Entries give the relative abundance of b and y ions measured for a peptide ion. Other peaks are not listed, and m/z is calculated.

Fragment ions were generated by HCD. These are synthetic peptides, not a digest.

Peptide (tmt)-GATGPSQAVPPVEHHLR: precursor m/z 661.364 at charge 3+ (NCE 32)
1) 175.119; 30 y1
2) 358.229; 30 b2
3) 395.720; 10 y6++
4) 425.262; 20 y3
5) 444.246; 150 y7++
6) 459.276; 70 b3
7) 492.772; 719 y8++
8) 516.298; 300 b4
9) 562.321; 70 y4
10) 691.363; 30 y5
11) 700.383; 80 b6
12) 790.432; 30 y6
13) 828.441; 140 b7
14) 887.485; 170 y7
15) 899.478; 370 b8
16) 984.537; 999 y8
17) 998.547; 230 b9
18) 1083.606; 40 y9
19) 1154.643; 30 y10

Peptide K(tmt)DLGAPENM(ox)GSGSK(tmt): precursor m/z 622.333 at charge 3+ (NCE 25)
1) 322.202; 20 b4++
2) 357.721; 30 b5++
3) 376.276; 80 y1
4) 406.213; 20 y6++
5) 463.234; 100 y7++
6) 463.308; 60 y2
7) 470.769; 10 b7++
8) 473.292; 40 b2
9) 520.329; 180 y3
10) 527.790; 40 b8++
11) 576.282; 999 y9++
12) 601.308; 360 b9++
13) 607.361; 120 y4
14) 611.800; 50 y10++
15) 629.819; 30 b10++
16) 643.398; 70 b4
17) 664.383; 240 y5
18) 673.335; 30 b11++
19) 714.435; 859 b5
20) 811.418; 50 y6
21) 925.461; 50 y7
22) 940.530; 90 b7
23) 1151.556; 40 y9

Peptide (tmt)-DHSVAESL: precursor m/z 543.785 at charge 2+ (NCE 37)
1) 132.102; 358 y1
2) 219.134; 716 y2
3) 334.682; 925 b4++
4) 345.197; 224 b1
5) 348.177; 15 y3
6) 370.200; 999 b5++
7) 434.722; 328 b6++
8) 478.238; 75 b7++
9) 482.256; 447 b2
10) 569.288; 925 b3
11) 668.357; 477 b4
12) 739.394; 343 b5
13) 868.436; 164 b6
14) 955.468; 15 b7

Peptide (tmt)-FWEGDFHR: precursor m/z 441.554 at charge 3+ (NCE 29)
1) 156.593; 100 y2++
2) 175.119; 280 y1
3) 230.127; 430 y3++
4) 287.640; 120 y4++
5) 312.178; 390 y2
6) 316.151; 250 y5++
7) 377.239; 529 b1
8) 380.672; 20 y6++
9) 459.246; 589 y3
10) 563.318; 999 b2
11) 574.273; 300 y4
12) 574.772; 20 b7++
13) 631.295; 879 y5
14) 692.361; 220 b3
15) 749.382; 100 b4
16) 760.337; 150 y6
17) 864.409; 270 b5
18) 1011.477; 30 b6

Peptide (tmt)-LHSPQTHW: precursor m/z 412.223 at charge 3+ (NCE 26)
1) 205.097; 420 y1
2) 240.660; 759 b2++
3) 284.176; 460 b3++
4) 334.661; 559 y5++
5) 342.156; 250 y2
6) 343.254; 539 b1
7) 378.177; 90 y6++
8) 396.732; 140 b5++
9) 443.204; 210 y3
10) 447.256; 110 b6++
11) 480.313; 999 b2
12) 515.785; 170 b7++
13) 567.345; 490 b3
14) 571.262; 120 y4
15) 668.315; 779 y5
16) 755.347; 150 y6
17) 792.457; 110 b5
18) 893.504; 210 b6

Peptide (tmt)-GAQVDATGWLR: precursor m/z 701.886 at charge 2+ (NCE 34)
1) 175.119; 769 y1
2) 287.192; 200 b1
3) 288.203; 80 y2
4) 358.229; 240 b2
5) 474.282; 40 y3
6) 486.287; 320 b3
7) 531.304; 70 y4
8) 558.793; 10 y10++
9) 585.356; 160 b4
10) 632.352; 50 y5
11) 700.383; 889 b5
12) 703.389; 999 y6
13) 771.420; 130 b6
14) 818.416; 110 y7
15) 872.468; 120 b7
16) 917.484; 70 y8
17) 929.489; 300 b8
18) 1045.542; 60 y9
19) 1115.568; 120 b9
20) 1116.580; 90 y10
21) 1228.652; 80 b10

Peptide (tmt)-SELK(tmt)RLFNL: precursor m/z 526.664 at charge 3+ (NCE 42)
1) 132.102; 120 y1
2) 246.145; 140 y2
3) 317.202; 240 b1
4) 393.213; 20 y3
5) 446.245; 999 b2
6) 458.797; 819 b4++
7) 510.332; 140 y6++
8) 536.848; 60 b5++
9) 559.329; 160 b3
10) 566.874; 180 y7++
11) 631.395; 120 y8++
12) 662.398; 80 y5
13) 666.924; 80 b7++

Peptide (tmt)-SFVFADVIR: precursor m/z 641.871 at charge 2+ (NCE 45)
1) 175.119; 999 y1
2) 288.203; 120 y2
3) 317.202; 350 b1
4) 387.271; 699 y3
5) 464.271; 490 b2
6) 502.298; 50 y4
7) 563.339; 579 b3
8) 573.336; 60 y5
9) 710.407; 240 b4
10) 720.404; 70 y6
11) 781.445; 80 b5
12) 896.472; 430 b6
13) 966.541; 40 y8

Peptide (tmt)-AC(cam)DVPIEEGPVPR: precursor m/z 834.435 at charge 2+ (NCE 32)
1) 175.119; 40 y1
2) 272.172; 120 y2
3) 301.207; 190 b1
4) 461.238; 70 b2
5) 468.293; 40 y4
6) 525.314; 569 y5
7) 576.265; 999 b3
8) 654.357; 200 y6
9) 675.333; 460 b4
10) 772.386; 40 b5
11) 783.400; 40 y7
12) 885.470; 110 b6
13) 896.484; 20 y8
14) 993.536; 370 y9
15) 1014.513; 130 b7
16) 1092.605; 430 y10
17) 1143.555; 160 b8
18) 1200.577; 110 b9
19) 1207.632; 60 y11
20) 1367.662; 110 y12
21) 1396.698; 50 b11